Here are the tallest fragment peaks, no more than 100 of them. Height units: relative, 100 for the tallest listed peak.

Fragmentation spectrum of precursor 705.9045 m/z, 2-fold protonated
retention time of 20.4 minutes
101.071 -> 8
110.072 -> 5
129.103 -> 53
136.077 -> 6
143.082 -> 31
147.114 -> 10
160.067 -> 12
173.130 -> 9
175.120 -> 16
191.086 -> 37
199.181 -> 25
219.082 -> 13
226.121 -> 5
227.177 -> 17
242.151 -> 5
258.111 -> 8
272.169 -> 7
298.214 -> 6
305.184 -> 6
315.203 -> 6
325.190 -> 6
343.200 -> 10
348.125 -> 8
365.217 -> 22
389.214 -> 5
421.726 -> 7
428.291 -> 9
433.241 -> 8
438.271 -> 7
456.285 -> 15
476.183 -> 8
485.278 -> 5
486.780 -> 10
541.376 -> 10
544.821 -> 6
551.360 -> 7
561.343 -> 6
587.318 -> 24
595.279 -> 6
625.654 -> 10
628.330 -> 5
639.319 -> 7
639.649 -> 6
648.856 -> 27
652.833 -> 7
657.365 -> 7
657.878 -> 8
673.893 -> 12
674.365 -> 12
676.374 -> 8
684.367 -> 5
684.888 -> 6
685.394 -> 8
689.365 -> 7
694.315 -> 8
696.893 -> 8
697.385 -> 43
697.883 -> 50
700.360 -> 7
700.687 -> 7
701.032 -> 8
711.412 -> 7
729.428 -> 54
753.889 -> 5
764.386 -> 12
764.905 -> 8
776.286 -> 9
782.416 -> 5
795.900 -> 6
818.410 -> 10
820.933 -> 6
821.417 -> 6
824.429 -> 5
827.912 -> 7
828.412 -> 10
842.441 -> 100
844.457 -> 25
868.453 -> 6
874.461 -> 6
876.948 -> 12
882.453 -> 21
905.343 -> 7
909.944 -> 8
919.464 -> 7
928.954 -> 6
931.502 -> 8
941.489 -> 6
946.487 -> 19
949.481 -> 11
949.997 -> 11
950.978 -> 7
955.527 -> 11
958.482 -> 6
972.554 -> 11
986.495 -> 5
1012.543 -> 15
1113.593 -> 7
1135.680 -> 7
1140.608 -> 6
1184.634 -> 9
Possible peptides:
  LLATGLPASPGAASGK: 99%
PTMs: none; Mass error: +4.7 ppm; Bond coverage: 8 of 15; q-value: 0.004; Protein match: Pyruvate, phosphate dikinase (DEACI_1288, A0A8S0X7P4); Species: Acididesulfobacillus acetoxydans; Specificity: one end was not made by the enzyme; Order not fixed by the main ion series: P7-S9, P10-G11, A12-G15
Fragment matches:
  129.103 y1-H2O
  147.114 y1
  199.181 a2
  226.121 int. PGA
  227.177 b2
  298.214 b3
  343.200 int. LATG
  421.726 y10^2
  428.291 a5
  433.241 y5
  438.271 b5-H2O
  456.285 b5
  551.360 b6-H2O
  587.318 y7
  696.893 prec-H2O^2
  697.385 prec-NH3^2
  697.883 prec-NH3^2 M+1
  824.429 y10-H2O
  842.441 y10
  955.527 y11
  1012.543 y12
  1113.593 y13
  1184.634 y14

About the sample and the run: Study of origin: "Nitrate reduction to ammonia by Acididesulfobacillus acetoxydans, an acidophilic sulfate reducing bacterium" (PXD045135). The sample under study is from Acididesulfobacillus acetoxydans. Sample conditions: strain: DSM 29876; material: cells; medium: anoxic basal medium with glycerol and yeast extract; time: mid-exponential phase; treatment: sulfate as electron acceptor (20 mM sulfate). Cleavage enzyme: trypsin. Fragmentation: HCD; instrument: Orbitrap Exploris 480.